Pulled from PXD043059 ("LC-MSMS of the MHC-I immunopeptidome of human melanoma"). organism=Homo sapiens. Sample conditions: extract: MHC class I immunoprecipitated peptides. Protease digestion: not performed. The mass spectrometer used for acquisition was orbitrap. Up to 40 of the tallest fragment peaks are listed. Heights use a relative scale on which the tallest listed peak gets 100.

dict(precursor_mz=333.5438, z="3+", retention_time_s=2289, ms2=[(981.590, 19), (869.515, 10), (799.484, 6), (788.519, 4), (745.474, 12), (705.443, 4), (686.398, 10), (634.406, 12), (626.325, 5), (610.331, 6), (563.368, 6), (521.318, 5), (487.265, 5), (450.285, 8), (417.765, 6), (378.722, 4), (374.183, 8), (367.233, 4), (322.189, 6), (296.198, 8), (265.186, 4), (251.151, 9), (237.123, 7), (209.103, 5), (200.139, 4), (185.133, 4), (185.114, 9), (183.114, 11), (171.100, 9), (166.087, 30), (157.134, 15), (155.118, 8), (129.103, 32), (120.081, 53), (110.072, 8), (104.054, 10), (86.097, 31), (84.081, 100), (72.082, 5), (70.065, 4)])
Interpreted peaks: 166.09 (y1 +F), 237.12 (y2 +A), 374.18 (y3 +H), 487.27 (y4 +I), 686.40 (y6 +AK), 799.48 (y7 +L), 200.14 (b2 +KA), 183.11 (b2-NH3), 296.20 (b3-NH3), 367.23 (b4-NH3), 745.47 (b7-NH3), 322.19 (int IHA), 450.29 (int AKIH), 84.08 (immonium K-NH3), 86.10 (immonium L/I), 110.07 (immonium H), 120.08 (immonium F)
Possible sequences:
1. KALAKIHAF, 99%
Modified residues: none | Molecular formula: C48H79N13O10 | Precursor mass error: +2.3 ppm | Share of listed intensity explained: 61% | Cleavages seen: 6 of 8 | Source protein: Cap-specific mRNA (nucleoside-2'-O-)-methyltransferase 1 (CMTR1, Q8N1G2) | Species: Homo sapiens | Measured neutral mass: 997.610 Da | Residues the ladder does not order: K1-A2, A4-K5